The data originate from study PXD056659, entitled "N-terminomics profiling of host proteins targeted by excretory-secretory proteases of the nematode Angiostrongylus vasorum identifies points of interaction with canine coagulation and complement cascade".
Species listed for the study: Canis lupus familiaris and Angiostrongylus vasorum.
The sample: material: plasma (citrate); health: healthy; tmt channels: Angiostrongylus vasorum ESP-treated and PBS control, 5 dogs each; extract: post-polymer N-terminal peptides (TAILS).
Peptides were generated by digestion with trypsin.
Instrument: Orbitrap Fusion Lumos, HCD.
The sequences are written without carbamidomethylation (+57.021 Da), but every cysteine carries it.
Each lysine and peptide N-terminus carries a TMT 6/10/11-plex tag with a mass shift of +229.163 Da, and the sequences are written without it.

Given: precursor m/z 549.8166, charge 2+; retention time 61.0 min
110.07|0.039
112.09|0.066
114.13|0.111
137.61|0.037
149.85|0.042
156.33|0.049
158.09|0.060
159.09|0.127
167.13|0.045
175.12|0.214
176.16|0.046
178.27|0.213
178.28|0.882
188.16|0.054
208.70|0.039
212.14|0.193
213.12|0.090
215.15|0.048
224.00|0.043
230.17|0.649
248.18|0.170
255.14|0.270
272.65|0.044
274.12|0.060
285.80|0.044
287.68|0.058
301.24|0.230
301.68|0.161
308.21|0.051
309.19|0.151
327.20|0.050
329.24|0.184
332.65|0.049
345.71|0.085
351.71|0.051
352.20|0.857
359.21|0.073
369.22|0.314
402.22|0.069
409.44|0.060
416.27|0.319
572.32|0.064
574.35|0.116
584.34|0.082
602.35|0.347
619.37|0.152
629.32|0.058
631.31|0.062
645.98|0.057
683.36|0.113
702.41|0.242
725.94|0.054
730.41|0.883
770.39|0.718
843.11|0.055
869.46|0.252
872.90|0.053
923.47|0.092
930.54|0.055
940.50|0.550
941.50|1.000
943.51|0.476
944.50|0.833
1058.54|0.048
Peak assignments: y1 = 175.12, y3 = 369.22, y5 = 683.36, y6 = 770.39, b1 = 329.24, b2 = 416.27, b3 = 602.35, b4 = 730.41, y1-NH3 = 158.09, y2-NH3 = 255.14, y3-NH3 = 352.20, b3-H2O = 584.34, a1 = 301.24, a3 = 574.35, a4 = 702.41, imm. R-NH3 = 112.09, imm. W = 159.09, tag ion = 230.17
Candidates:
1. VSWQPPR - good, 95%
Mods: only the fixed ones
Matched intensity: 45%
Cleavages seen: 5 of 6
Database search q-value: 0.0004
Neutral mass: 1097.619 Da